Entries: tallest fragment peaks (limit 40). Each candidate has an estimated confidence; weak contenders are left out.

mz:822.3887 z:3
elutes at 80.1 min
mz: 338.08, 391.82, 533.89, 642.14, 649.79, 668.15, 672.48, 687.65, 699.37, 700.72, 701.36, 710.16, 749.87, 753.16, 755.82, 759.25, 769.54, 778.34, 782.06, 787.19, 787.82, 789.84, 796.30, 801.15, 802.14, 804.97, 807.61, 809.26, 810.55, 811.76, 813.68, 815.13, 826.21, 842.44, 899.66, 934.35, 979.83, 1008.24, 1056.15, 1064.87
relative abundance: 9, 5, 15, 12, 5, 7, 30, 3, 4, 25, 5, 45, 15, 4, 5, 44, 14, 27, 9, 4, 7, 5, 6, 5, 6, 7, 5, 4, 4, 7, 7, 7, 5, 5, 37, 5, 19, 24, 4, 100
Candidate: [TMT6plex]-EHGGGDQRPPNYLFC[Carbamidomethyl]GLFGD 0.99
Theoretical neutral mass: 2464.1433 Da; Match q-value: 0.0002; From protein: Repulsive guidance molecule B (Rgmb, Q7TQ33); Taxon: Mus musculus; Order not shown by the fragments: E1-D6, P9-N11, G19-D20
Assigned peaks: 1064.87 = b17++; 710.16 = b17+++; 759.25 = b18+++; 899.66 = b14++ or y15++; 672.48 = b16+++; 778.34 = y13++; 1008.24 = b16++; 979.83 = b15++; 533.89 = b8++; 769.54 = b12++; 782.06 = b6; 338.08 = y3; 668.15 = y6; 815.13 = y7; 842.44 = y14++; 687.65 = b11++

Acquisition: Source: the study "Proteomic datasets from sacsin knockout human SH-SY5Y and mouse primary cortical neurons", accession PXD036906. The sample originates from Mus musculus. The digestion used trypsin. How were the ions fragmented? By CID. MS2 resolution: low (0.5 m/z tolerance).